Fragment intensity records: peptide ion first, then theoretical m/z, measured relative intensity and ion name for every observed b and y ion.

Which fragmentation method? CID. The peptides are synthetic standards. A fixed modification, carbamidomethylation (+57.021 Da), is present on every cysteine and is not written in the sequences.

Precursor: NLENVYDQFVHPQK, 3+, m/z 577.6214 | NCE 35
228.134 100 <b2>
630.822 59 <y10++>
357.177 27 <b3>
372.224 24 <y3>
499.756 22 <y8++>
509.283 18 <y4>
581.288 17 <y9++>
442.243 14 <y7++>
570.288 14 <b5>
608.352 12 <y5>
755.420 10 <y6>
792.876 10 <b13++>
471.220 8 <b4>
680.320 7 <b11++>
883.478 4 <y7>
848.378 4 <b7>
1161.569 4 <y9>
378.214 3 <y6++>
998.505 3 <y8>
976.437 2 <b8>
304.679 2 <y5++>
728.846 2 <b12++>
275.171 1 <y2>
1123.505 1 <b9>
255.145 1 <y4++>
1260.637 1 <y10>
733.352 1 <b6>
1359.633 1 <b11>

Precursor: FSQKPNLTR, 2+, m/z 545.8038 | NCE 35
600.346 100 <y5>
472.270 23 <y8++>
728.441 20 <y6>
491.261 11 <b4>
856.500 8 <y7>
364.724 7 <y6++>
276.167 7 <y2>
503.294 6 <y4>
458.748 6 <b8++>
363.166 6 <b3>
943.532 5 <y8>
175.119 5 <y1>
389.251 4 <y3>
815.441 4 <b7>
916.489 4 <b8>
235.108 4 <b2>
300.677 3 <y5++>
702.357 3 <b6>
408.224 3 <b7++>
588.314 2 <b5>
246.134 1 <b4++>
252.150 1 <y4++>

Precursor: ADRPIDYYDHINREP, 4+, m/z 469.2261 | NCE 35
603.781 100 <y9++>
661.294 81 <y10++>
402.856 50 <y9+++>
563.278 46 <y13+++>
522.249 43 <y8++>
441.198 36 <y10+++>
334.672 32 <b6++>
440.717 25 <y7++>
416.188 19 <b10+++>
416.203 19 <b7++>
668.336 18 <b6>
553.309 17 <b5>
586.945 8 <b14+++>
343.172 8 <b3>
383.204 8 <y6++>
555.249 6 <b9++>
277.158 6 <b5++>
187.071 5 <b2>
497.735 5 <b8++>
515.257 5 <y4>
440.225 5 <b4>
623.778 5 <b10++>
511.244 4 <y12+++>
348.502 4 <y8+++>
628.341 2 <y5>
831.400 2 <b7>
401.214 2 <y3>
766.362 2 <y12++>
478.893 1 <y11+++>
765.400 1 <y6>
201.111 1 <y3++>
314.674 1 <y5++>
717.836 1 <y11++>
543.930 1 <b13+++>
245.113 1 <y2>
172.090 1 <b3++>
258.132 1 <y4++>
737.341 1 <b12++>
880.427 1 <y7>
294.147 1 <y7+++>
255.805 1 <y6+++>
680.320 1 <b11++>
844.413 1 <y13++>
1043.490 1 <y8>
815.392 1 <b13++>
1109.490 1 <b9>

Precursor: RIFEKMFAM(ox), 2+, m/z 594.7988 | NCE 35
805.439 100 <b6>
674.398 91 <b5>
952.507 88 <b7>
546.303 78 <b4>
1023.544 74 <b8>
512.276 71 <b8++>
237.090 50 <y2>
384.159 36 <y3>
476.757 31 <b7++>
515.199 27 <y4>
417.261 26 <b3>
643.294 24 <y5>
1032.489 11 <y8>
270.192 9 <b2>
919.405 8 <y7>
403.223 7 <b6++>
772.337 7 <y6>
460.206 4 <y7++>
337.703 1 <b5++>
166.053 1 <y1>
322.151 1 <y5++>

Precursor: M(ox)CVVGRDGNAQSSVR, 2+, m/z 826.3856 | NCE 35
818.411 100 <y8>
933.438 14 <y9>
719.333 14 <b6>
834.360 12 <b7>
752.868 8 <y14++>
1477.652 7 <b14>
646.280 6 <b12++>
576.310 5 <y5>
647.347 5 <y6>
739.330 4 <b14++>
1005.424 4 <b9>
1076.461 4 <b10>
506.210 4 <b4>
623.318 4 <y12++>
573.784 3 <y11++>
1204.520 3 <b11>
407.142 3 <b3>
545.273 3 <y10++>
308.073 3 <b2>
689.796 2 <b13++>
563.232 2 <b5>
448.251 2 <y4>
1291.552 2 <b12>
361.219 1 <y3>
1378.584 1 <b13>
1089.540 1 <y10>
381.199 1 <y7++>
274.187 1 <y2>
446.194 1 <b8++>
467.223 1 <y9++>
1146.561 1 <y11>
891.381 1 <b8>

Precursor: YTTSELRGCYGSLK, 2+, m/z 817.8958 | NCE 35
685.840 100 <y12++>
1488.679 96 <b13>
784.366 68 <y7>
1053.551 65 <y9>
1375.595 57 <b12>
851.426 49 <b7>
1231.541 43 <b10>
736.364 41 <y13++>
1068.478 41 <b9>
940.467 32 <y8>
635.316 32 <y11++>
1288.563 30 <b11>
404.250 30 <y4>
727.344 29 <y6>
527.279 26 <y9++>
567.314 26 <y5>
1370.673 25 <y12>
1269.626 23 <y11>
1182.594 15 <y10>
908.447 14 <b8>
688.301 13 <b12++>
347.229 13 <y3>
260.197 11 <y2>
1471.721 11 <y13>
744.843 7 <b13++>
265.118 6 <b2>
582.241 6 <b5>
616.274 6 <b10++>
591.800 5 <y10++>
644.785 5 <b11++>
534.743 3 <b9++>
695.325 3 <b6>
366.166 2 <b3>
426.217 1 <b7++>
454.727 1 <b8++>